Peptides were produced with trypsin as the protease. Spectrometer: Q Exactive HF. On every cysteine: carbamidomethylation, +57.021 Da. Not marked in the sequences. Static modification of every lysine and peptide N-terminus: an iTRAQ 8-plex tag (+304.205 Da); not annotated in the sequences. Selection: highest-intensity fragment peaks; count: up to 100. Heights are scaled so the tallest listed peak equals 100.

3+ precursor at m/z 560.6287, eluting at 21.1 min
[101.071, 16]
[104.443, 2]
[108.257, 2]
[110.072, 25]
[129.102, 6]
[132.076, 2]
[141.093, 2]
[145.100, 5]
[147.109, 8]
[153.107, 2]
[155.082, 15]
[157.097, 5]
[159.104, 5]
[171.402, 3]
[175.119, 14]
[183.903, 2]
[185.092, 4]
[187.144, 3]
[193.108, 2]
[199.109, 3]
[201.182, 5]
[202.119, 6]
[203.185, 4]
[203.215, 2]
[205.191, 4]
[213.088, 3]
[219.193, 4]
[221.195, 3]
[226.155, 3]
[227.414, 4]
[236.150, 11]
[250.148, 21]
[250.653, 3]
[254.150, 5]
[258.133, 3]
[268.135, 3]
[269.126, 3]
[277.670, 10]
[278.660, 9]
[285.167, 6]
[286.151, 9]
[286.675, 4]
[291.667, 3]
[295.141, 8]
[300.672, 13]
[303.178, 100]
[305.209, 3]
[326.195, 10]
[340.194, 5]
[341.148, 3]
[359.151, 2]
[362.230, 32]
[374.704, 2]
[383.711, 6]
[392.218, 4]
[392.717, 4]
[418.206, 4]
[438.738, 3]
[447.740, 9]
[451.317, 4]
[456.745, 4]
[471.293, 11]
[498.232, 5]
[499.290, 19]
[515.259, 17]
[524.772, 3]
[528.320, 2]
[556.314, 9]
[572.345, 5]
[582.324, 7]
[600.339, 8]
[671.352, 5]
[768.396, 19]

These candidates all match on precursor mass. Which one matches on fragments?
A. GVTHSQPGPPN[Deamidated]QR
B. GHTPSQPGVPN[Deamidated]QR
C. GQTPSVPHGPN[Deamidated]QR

Answer B: GHTPSQPGVPN[Deamidated]QR. The b and y ion matches total 6 for A, 14 for B and 6 for C.

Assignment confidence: 99%
Ions assigned: 101.071: Imm-Q, 110.072: Imm-H, 129.102: internal GV-CO, 155.082: internal PG, 157.097: internal GV, 175.119: y1, 185.092: internal PS, 199.109: internal TP, 213.088: internal PN[Deamidated], 250.148: b2 2+, 254.150: internal PGV, 258.133: y4 2+, 285.167: y2-H2O, 286.151: y2-NH3, 291.667: b3-H2O 2+, 300.672: b3 2+, 303.178: y2, 340.194: b4-H2O 2+, 341.148: internal PN[Deamidated]Q, 362.230: b1, 383.711: b5-H2O 2+, 392.717: b5 2+, 418.206: y3, 447.740: b6-H2O 2+, 456.745: b6 2+, 471.293: a2, 498.232: y4-NH3, 499.290: b2, 515.259: y4, 524.772: b8-H2O 2+, 572.345: a3, 582.324: b3-H2O, 600.339: b3, 671.352: y6, 768.396: y7